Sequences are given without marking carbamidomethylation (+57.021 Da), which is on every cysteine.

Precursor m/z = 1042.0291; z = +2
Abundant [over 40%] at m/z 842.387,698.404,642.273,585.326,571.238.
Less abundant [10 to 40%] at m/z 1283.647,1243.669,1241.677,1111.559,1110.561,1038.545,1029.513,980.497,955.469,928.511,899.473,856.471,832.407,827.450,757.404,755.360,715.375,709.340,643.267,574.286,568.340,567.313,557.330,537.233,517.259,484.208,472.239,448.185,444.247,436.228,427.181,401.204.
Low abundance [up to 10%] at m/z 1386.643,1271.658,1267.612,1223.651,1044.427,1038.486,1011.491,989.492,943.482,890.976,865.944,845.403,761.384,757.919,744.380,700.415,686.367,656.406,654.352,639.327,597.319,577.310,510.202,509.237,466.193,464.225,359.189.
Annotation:
401.204: b4
427.181: y4
444.247: a5
466.193: y5-H2O
472.239: b5
484.208: y5
557.330: a6
567.313: b6-H2O
571.238: y6
585.326: b6
642.273: y7
698.404: b7
755.360: y8
827.450: b8
842.387: y9
955.469: y10
1011.491: b10-H2O
1029.513: b10
1110.561: b11-H2O
1111.559: b11-H2O iso1
1223.651: b12-H2O
1241.677: b12
Top candidate: SALEALLEDSVISLASGTGYS (confidence 99%)
PTMs: none; Calculated monoisotopic mass: 2082.0368 Da; Precursor mass error: +3.3 ppm; Share of listed intensity explained: 57%; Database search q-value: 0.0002; Protein match: H15 domain-containing protein (XAT740_LOCUS17899, A0A814NLR1); Location: 102-122; Measured neutral mass: 2082.044 Da

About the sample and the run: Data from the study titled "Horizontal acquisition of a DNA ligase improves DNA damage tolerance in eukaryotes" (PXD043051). The biological material was derived from Adineta vaga. Sample details: material: whole animal soluble protein extract. The proteins underwent trypsin digestion. Spectrometer: timsTOF Pro.